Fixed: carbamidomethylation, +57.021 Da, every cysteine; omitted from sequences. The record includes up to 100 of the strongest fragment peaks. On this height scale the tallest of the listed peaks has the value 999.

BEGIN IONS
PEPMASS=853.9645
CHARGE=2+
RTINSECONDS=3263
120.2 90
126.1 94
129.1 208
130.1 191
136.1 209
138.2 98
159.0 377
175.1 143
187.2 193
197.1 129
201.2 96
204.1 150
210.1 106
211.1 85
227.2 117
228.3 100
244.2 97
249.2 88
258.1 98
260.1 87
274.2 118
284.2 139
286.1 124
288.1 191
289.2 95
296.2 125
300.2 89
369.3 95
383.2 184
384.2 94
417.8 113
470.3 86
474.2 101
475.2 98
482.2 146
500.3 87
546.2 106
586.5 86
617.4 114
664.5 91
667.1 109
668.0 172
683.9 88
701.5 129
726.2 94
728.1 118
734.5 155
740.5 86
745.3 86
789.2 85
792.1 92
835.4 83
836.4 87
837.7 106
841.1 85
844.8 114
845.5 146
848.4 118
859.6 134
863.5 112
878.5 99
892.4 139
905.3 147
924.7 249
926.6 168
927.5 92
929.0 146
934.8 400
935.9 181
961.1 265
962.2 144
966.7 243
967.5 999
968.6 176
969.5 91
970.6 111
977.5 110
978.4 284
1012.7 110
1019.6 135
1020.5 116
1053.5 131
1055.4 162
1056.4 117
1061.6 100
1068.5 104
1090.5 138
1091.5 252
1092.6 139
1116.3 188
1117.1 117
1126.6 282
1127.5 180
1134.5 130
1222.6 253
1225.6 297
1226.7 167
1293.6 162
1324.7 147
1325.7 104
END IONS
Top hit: WPVVVAEGEGQGPLIR (prob. 99%)
Molecular formula: C78H123N21O22
Theoretical neutral mass: 1705.9152 Da
Precursor mass error: -0.4 ppm
Intensity explained: 26%
Bond coverage: 9 of 15
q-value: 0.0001
Protein: Transmembrane protein 132C (TMEM132C, Q8N3T6)
Protein positions: 755-770
Measured neutral mass: 1705.914 Da
Order taken from the database: W1-P2, G8-E9, G10-L14
Fragment assignments: 967.5 b(9), 1225.6 y(12), 1126.6 y(11), 288.1 y(2), 383.2 b(3), 1127.5 y(11) M+1, 968.6 b(9) M+1, 926.6 y(9), 1226.7 y(12) M+1, 1055.4 y(10), 1324.7 y(13), 482.2 b(4), 175.1 y(1), 284.2 b(2), 1056.4 y(10) M+1, 1325.7 y(13) M+1, 927.5 y(9) M+1, 740.5 y(7)

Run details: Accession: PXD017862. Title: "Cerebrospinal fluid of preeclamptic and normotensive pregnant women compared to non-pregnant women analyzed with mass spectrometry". The material is from Homo sapiens. CSF (1 mL) taken before anesthetic administration, centrifuged within one hour, stored at -80 °C; label-free LC-MS/MS on an Orbitrap Fusion Lumos. Recorded for this sample: material: cerebrospinal fluid; clinical group: preeclampsia. Proteolysis: trypsin. What were the spectra measured on? Orbitrap Fusion Lumos. MS2 resolution: low (0.5 m/z tolerance).